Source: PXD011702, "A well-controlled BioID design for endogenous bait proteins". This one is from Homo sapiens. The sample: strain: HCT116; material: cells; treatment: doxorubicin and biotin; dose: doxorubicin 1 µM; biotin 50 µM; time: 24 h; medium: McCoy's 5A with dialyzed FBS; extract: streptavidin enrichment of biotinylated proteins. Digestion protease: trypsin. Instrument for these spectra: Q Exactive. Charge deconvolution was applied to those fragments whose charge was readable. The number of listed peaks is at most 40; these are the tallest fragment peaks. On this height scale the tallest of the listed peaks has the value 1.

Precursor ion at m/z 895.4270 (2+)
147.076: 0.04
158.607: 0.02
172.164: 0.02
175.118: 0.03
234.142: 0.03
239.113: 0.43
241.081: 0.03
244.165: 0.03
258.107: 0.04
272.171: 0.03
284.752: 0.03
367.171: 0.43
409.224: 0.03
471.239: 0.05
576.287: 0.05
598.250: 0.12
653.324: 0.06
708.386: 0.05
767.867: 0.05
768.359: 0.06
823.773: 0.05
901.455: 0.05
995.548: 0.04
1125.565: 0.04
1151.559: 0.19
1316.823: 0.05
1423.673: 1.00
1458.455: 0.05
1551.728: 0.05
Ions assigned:
mz,ion
175.118,y1
239.113,b2
272.171,y2
367.171,b3
409.224,y3
1423.673,y13
1551.728,y14
Peptide: THQPSDEVGTSIEHPR, good
Calculated monoisotopic mass: 1788.8391 Da | Intensity explained: 64% | Protein match: Ribonucleases P/MRP protein subunit POP1 (POP1, Q99575) | Location: 752-767 | Residues the ladder does not order: T1-H2, P4-E13